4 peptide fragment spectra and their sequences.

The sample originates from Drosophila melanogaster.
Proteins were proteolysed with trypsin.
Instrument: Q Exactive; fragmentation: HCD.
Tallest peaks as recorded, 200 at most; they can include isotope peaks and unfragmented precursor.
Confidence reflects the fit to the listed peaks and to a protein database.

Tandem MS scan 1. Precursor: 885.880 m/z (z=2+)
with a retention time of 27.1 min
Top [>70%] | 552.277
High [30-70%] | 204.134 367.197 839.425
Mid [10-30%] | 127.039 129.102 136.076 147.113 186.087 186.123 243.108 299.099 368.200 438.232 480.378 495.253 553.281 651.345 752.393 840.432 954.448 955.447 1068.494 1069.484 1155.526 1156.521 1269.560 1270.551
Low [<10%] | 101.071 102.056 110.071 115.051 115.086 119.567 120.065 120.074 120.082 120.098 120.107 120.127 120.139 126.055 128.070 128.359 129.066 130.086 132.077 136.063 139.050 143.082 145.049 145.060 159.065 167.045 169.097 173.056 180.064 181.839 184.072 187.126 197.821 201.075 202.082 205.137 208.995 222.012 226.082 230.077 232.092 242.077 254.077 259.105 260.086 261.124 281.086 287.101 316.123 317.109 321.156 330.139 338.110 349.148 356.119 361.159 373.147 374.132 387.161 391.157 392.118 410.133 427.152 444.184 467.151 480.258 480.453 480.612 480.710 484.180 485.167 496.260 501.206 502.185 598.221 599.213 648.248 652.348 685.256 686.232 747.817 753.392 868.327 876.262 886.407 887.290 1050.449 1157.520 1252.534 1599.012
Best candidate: DGSGGQNSNN(deam)STVGGAYGK, probability 0.98
Cleavages seen: 17 of 18
Order not fixed by the main ion series: D1-G2
Identified fragments: 552.277 y6+ | 204.134 y2+ | 367.197 y3+ | 839.425 y9+ | 954.448 y10+ | 129.102 y1-H2O+ | 553.281 y6+ isotope | 1155.526 y12+ | 495.253 y5+ | 840.432 y9+ isotope | 438.232 y4+ | 752.393 y8+ | 1068.494 y11+ | 651.345 y7+ | 1156.521 y12+ isotope | 147.113 y1+ | 136.076 imm(Y) | 186.087 internal-GQ | 955.447 y10+ isotope | 1269.560 y13+ | 299.099 b4-H2O+ | 368.200 y3+ isotope | 186.123 y2-H2O+ | 243.108 internal-QN | 1252.534 y13-NH3+ | 202.082 internal-NS | 242.077 b3-H2O+ | 484.180 b6-H2O+ | 502.185 b6+ | 753.392 y8+ isotope | 130.086 y1-NH3+ | 330.139 internal-QNS | 260.086 b3+ | 387.161 internal-GQNS | 145.060 a2+ | 652.348 y7+ isotope | 356.119 b5-H2O+ | 173.056 b2+ | 184.072 internal-NS-H2O | 1157.520 y12+ 2nd isotope | 101.071 imm(Q) | 374.132 b5+ | 685.256 b8-H2O+ | 317.109 b4+ | 485.167 b6-NH3+ | 259.105 internal-GSGG | 496.260 y5+ isotope | 444.184 internal-QNSN | 686.232 b8-NH3+ | 205.137 y2+ isotope | 232.092 a3+ | 349.148 internal-GGAY | 598.221 b7-H2O+ | 316.123 internal-NSN | 230.077 internal-NN(deam) | 129.066 internal-GA | 115.051 internal-GG

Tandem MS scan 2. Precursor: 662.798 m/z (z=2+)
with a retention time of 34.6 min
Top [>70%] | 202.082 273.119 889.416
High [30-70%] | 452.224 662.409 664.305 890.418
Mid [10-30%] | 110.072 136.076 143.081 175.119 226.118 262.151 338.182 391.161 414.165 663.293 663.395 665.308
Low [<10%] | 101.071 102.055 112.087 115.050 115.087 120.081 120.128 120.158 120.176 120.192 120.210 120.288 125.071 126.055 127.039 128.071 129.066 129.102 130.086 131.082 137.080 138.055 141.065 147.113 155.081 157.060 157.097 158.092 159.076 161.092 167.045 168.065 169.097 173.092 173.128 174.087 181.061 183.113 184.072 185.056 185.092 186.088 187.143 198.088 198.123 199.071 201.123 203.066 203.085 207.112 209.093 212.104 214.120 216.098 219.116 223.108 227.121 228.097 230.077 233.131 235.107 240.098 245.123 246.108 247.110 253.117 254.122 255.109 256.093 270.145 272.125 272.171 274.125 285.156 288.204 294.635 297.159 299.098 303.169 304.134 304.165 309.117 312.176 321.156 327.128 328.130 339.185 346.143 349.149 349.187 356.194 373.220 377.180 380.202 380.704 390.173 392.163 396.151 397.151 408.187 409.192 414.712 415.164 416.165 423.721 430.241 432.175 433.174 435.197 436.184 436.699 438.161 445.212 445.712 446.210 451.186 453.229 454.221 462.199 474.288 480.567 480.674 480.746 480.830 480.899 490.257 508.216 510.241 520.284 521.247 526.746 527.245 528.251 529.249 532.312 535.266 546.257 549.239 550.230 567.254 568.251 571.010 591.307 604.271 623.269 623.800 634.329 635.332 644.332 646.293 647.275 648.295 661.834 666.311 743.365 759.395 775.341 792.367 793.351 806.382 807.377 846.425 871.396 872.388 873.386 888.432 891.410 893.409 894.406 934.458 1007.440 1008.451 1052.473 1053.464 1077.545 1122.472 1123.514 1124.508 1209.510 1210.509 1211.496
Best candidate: SNAYPQPN(deam)NYR, probability 0.99
Cleavages seen: 8 of 10
Order not fixed by the main ion series: S1-N2, Q6-P7
Identified fragments: 202.082 b2+ | 889.416 y7+ | 273.119 b3+ | 890.418 y7+ isotope | 452.224 y3+ | 226.118 internal-PQ | 338.182 y2+ | 136.076 imm(Y) | 175.119 y1+ | 567.254 y4+ | 1052.473 y8+ | 408.187 a4+ | 453.229 y3+ isotope | 185.056 b2-NH3+ | 207.112 internal-AY-CO | 1123.514 y9+ | 445.212 y7++ | 274.125 b3+ isotope | 647.275 y5-NH3+ | 245.123 a3+ | 101.071 imm(Q) | 792.367 y6+ | 203.085 b2+ isotope | 198.123 internal-PQ-CO | 327.128 internal-PN(deam)N | 256.093 b3-NH3+ | 872.388 y7-NH3+ | 1124.508 y9+ isotope | 339.185 y2+ isotope | 255.109 b3-H2O+ | 112.087 imm(R-NH3) | 174.087 a2+ | 230.077 internal-N(deam)N | 158.092 y1-NH3+ | 435.197 y3-NH3+ | 436.184 b4+ | 526.746 y8++ | 235.107 internal-AY | 186.088 internal-NA | 184.072 b2-H2O+ | 321.156 y2-NH3+ | 445.712 y7++ isotope | 873.386 y7-NH3+ isotope | 446.210 y7++ 2nd isotope | 349.149 internal-NAY | 436.699 y7-NH3++ | 550.230 y4-NH3+ | 227.121 internal-PQ isotope | 775.341 y6-NH3+ | 409.192 a4+ isotope | 549.239 y4-H2O+ | 137.080 imm(Y) isotope

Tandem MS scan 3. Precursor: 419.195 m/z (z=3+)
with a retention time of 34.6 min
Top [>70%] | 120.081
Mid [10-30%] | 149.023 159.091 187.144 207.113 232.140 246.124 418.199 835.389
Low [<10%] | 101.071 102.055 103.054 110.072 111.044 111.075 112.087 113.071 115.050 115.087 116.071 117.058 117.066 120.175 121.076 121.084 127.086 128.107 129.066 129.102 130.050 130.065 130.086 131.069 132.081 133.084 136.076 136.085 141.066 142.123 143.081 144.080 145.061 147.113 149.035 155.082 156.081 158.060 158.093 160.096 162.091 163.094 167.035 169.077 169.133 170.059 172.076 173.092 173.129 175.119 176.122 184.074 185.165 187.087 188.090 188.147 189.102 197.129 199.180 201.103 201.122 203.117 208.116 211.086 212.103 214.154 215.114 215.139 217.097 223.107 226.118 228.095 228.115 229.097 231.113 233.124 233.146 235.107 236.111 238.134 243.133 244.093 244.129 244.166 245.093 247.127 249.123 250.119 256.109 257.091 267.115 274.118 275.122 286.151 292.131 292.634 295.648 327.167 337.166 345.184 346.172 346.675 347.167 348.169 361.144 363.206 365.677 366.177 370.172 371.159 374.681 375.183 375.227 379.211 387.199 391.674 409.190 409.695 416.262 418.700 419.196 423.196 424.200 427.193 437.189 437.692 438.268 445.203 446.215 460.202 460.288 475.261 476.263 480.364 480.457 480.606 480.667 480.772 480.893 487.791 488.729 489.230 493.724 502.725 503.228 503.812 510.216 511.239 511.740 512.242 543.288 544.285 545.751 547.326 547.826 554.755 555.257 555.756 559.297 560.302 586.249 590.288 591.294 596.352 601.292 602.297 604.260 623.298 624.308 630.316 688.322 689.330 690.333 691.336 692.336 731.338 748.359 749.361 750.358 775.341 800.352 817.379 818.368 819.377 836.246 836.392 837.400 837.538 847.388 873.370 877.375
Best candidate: FSWSGTDKDGR, probability 0.99
Cleavages seen: 10 of 10
Order not fixed by the main ion series: none
Identified fragments: 120.081 imm(F) | 835.389 y8+ | 232.140 y2+ | 159.091 imm(W) | 207.113 a2+ | 246.124 internal-SW-CO | 748.359 y7+ | 836.392 y8+ isotope | 274.118 internal-SW | 121.084 imm(F) isotope | 475.261 y4+ | 175.119 y1+ | 347.167 y3+ | 590.288 y5+ | 235.107 b2+ | 554.755 y10++ | 511.239 y9++ | 374.681 y7++ | 749.361 y7+ isotope | 409.190 y8-H2O++ | 160.096 imm(W) isotope | 691.336 y6+ | 247.127 internal-SW-CO isotope | 817.379 y8-H2O+ | 837.400 y8+ 2nd isotope | 502.725 y9-NH3++ | 476.263 y4+ isotope | 346.172 y6++ | 158.093 y1-NH3+ | 370.172 y10+++ | 818.368 y8-NH3+ | 555.257 y10++ isotope | 208.116 a2+ isotope | 233.146 y2+ isotope | 511.740 y9++ isotope | 217.097 b2-H2O+ | 275.122 internal-SW isotope | 591.294 y5+ isotope | 215.114 y2-NH3+ | 145.061 internal-SG | 112.087 imm(R-NH3) | 244.129 internal-DK | 409.695 y8-H2O++ isotope | 375.183 y7++ isotope | 692.336 y6+ isotope | 365.677 y7-H2O++ | 555.756 y10++ 2nd isotope | 503.228 y9-NH3++ isotope | 348.169 y3+ isotope | 545.751 y10-H2O++ | 238.134 y4++ | 731.338 y7-NH3+ | 337.166 y6-H2O++ | 366.177 y7-H2O++ isotope | 295.648 y5++ | 256.109 internal-SW-H2O | 176.122 y1+ isotope | 750.358 y7+ 2nd isotope | 512.242 y9++ 2nd isotope | 419.196 parent+++ | 819.377 y8-NH3+ isotope | 117.066 internal-SG-CO | 346.675 y6++ isotope | 460.202 internal-TDKD | 236.111 b2+ isotope

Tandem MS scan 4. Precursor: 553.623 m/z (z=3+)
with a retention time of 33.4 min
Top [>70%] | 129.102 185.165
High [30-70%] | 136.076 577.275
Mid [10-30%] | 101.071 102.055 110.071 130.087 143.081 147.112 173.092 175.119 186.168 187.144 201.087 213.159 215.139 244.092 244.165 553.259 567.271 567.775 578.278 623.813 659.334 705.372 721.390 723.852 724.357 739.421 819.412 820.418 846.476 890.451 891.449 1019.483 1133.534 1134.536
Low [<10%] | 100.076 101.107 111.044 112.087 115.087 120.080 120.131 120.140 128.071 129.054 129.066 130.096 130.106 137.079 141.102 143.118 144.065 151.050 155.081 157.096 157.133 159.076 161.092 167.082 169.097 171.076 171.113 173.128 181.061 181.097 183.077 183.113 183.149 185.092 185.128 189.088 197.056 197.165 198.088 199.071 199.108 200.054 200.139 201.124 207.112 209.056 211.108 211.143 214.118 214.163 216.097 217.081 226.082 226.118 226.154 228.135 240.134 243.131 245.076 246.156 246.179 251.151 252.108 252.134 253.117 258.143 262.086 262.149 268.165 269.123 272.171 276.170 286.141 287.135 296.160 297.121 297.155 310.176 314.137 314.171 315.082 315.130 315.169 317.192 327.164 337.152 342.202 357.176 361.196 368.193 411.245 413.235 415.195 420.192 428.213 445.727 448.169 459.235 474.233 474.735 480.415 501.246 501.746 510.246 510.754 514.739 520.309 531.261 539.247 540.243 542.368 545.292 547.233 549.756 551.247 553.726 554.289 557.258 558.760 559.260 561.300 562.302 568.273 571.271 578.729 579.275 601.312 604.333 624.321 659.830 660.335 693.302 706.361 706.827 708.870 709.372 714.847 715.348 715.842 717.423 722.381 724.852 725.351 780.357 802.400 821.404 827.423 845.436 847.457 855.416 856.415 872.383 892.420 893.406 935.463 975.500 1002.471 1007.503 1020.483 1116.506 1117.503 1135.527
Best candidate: VIEAINEANKP(ox)M(ox)AAR, probability 0.90
Cleavages seen: 12 of 14
Order not fixed by the main ion series: V1-I2, P11-M12
Identified fragments: 185.165 a2+ | 577.275 y5+ | 175.119 y1+ | 213.159 b2+ | 567.271 y10++ | 1133.534 y10+ | 890.451 y8+ | 819.412 y7+ | 723.852 y13++ | 578.278 y5+ isotope | 891.449 y8+ isotope | 1134.536 y10+ isotope | 724.357 y13++ isotope | 659.334 y12++ | 102.055 imm(E) | 623.813 y11++ | 186.168 a2+ isotope | 705.372 y6+ | 820.418 y7+ isotope | 1019.483 y9+ | 567.775 y10++ isotope | 314.171 internal-IEA | 715.348 y13-H2O++ isotope | 659.830 y12++ isotope | 714.847 y13-H2O++ | 315.130 internal-NEA | 724.852 y13++ 2nd isotope | 660.335 y12++ 2nd isotope | 510.246 y9++ | 1020.483 y9+ isotope | 1116.506 y10-NH3+ | 559.260 y10-NH3++ isotope | 558.760 y10-NH3++ | 413.235 b4+ | 317.192 y3+ | 445.727 y8++ | 579.275 y5+ 2nd isotope | 342.202 b3+ | 297.121 internal-NEA-H2O | 112.087 imm(R-NH3) | 101.107 imm(K) | 246.156 y2+ | 501.246 y9-H2O++ | 725.351 y13++ 3rd isotope | 1002.471 y9-NH3+ | 568.273 y10++ 2nd isotope | 296.160 internal-IEA-H2O | 428.213 internal-EAIN | 1117.503 y10-NH3+ isotope | 357.176 internal-INE | 501.746 y9-H2O++ isotope | 214.163 b2+ isotope